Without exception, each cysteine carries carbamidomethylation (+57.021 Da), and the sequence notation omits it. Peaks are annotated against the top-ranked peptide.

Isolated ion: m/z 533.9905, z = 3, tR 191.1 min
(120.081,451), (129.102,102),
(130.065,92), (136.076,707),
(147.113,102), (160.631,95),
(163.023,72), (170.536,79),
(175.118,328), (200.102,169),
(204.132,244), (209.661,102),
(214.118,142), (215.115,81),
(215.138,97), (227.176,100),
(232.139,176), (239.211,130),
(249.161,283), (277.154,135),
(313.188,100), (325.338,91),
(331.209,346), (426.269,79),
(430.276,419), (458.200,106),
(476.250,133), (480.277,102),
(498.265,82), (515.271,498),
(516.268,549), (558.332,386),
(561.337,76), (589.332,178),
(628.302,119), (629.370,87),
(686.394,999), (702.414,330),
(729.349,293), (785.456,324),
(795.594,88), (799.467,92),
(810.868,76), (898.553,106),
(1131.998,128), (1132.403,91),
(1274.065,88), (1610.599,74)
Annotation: 175.118 [y1], 232.139 [y2], 331.209 [y3], 430.276 [y4], 558.332 [y5], 629.370 [y6], 686.394 [y7], 785.456 [y8], 898.553 [y9], 277.154 [b2], 476.250 [b4], 589.332 [b5], 702.414 [b6], 215.115 [y2-NH3], 249.161 [a2], 561.337 [a5], 200.102 [internal-AQ], 227.176 [internal-II], 313.188 [internal-LAQ], 426.269 [internal-LAQI], 136.076 [immonium Y]
Top candidate: YLAQIILVGAQVVGR [0.99]
Mods: none; Chemical formula: C74H126N20O19; Precursor error: -0.7 ppm; Bond coverage: 12 of 14; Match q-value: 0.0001; From protein: Mitochondrial import inner membrane translocase subunit TIM16-like (LOC100219950, A0A674GBY6); Species: Taeniopygia guttata; Observed mass: 1598.950 Da; Order not fixed by the main ion series: Y1-L2, A3-Q4

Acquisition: The specimen is from Taeniopygia guttata. Recorded for this sample: run type: fraction series; extract: RIPA buffer protein extract, SDS-PAGE in-gel tryptic digest. Proteins were subjected to digestion with trypsin. The spectra come from Q Exactive, and fragmentation was by HCD.